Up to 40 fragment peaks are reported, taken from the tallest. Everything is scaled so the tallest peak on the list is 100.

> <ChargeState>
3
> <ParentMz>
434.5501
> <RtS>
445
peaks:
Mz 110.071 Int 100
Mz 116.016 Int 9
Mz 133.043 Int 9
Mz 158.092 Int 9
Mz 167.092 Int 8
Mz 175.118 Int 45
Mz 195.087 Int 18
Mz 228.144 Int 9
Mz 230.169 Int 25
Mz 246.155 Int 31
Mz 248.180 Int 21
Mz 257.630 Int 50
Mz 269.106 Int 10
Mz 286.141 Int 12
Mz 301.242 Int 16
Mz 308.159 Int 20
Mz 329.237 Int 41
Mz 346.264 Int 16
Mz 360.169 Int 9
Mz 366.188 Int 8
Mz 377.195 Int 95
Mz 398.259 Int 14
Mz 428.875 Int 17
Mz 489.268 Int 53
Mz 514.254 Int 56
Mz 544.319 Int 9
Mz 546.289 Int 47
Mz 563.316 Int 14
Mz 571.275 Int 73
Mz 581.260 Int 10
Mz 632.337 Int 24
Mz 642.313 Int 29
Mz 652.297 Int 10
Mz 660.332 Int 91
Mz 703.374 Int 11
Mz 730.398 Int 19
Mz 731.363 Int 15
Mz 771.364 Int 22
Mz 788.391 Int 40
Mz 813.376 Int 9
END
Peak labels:
175.118  y1+ +R
246.155  y2+ +A
377.195  y3+ +M
514.254  y4+ +H
257.630  y4++
571.275  y5+ +G
286.141  y5++
642.313  y6+ +A
813.376  y8+ +GN
329.237  b1+ +(tmt)-V
489.268  b2+ +C(cam)
546.289  b3+ +G
660.332  b4+ +N
731.363  b5+ +A
788.391  b6+ +G
158.092  y1-NH3+
228.144  y2-H2O+
360.169  y3-NH3+
771.364  b6-NH3+
301.242  a1+
632.337  a4+
703.374  a5+
428.875  p-NH3+++
167.092  int. GH-CO
195.087  int. GH
269.106  int. HM
110.071  immonium H
133.043  immonium C(cam)
230.169  whole tag
Peptide call: (tmt)-VC(cam)GNAGHMAR (confident, 99%)
Precursor mass error: -3.6 ppm
Matched intensity: 87%
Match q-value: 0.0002
Protein: Branchpoint-bridging protein (CTHT_0068240, G0SH06)
Position in protein: 333-342
Precursor neutral mass: 1300.628 Da
Order not shown by the fragments: none

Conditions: The sample was sourced from Thermochaetoides thermophila. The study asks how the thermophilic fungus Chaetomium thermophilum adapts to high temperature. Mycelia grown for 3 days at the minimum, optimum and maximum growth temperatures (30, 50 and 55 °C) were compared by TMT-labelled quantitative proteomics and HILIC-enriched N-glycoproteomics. Sample details: strain: CGMCC 3.17990; material: mycelium; medium: CCM medium; time: 3 days growth; temperature: 30, 50 and 55 °C mixed in one TMT set; fraction: 14. Digestion was done with trypsin. Instrument: Q Exactive Plus, HCD.